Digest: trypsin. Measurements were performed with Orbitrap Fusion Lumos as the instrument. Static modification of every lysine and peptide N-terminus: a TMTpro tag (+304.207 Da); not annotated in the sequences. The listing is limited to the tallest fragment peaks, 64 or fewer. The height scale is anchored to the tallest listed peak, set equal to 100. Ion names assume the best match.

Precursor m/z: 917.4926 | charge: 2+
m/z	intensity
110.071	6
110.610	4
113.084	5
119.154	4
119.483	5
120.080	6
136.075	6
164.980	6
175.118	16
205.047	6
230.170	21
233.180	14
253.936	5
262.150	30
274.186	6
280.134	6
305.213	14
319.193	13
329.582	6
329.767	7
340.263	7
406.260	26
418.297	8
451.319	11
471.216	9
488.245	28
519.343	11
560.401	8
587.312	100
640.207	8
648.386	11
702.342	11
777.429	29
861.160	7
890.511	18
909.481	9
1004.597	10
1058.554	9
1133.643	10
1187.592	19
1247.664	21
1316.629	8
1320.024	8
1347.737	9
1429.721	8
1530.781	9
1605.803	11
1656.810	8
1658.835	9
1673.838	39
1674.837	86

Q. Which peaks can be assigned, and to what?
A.
m/z 175.118: y1 +R
m/z 262.150: y2 +S
m/z 488.245: y4 +PE
m/z 587.312: y5 +V
m/z 702.342: y6 +D
m/z 406.260: b1 +T
m/z 519.343: b2 +L
m/z 648.386: b3 +E
m/z 777.429: b4 +E
m/z 890.511: b5 +I
m/z 1247.664: b8 +LED
m/z 471.216: y4-NH3
m/z 305.213: tag ion

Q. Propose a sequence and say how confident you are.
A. TLEEILEDVPESR
Certainty: secure

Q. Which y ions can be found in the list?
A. y1, y2, y4, y5 and y6.

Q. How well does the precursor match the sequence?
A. Taking 917.4919 as the calculated m/z, the error equals +0.8 ppm.

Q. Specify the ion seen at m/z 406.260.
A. m/z 406.260 represents b1, namely the first residue (T), charge 1+.

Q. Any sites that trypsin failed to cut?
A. Zero.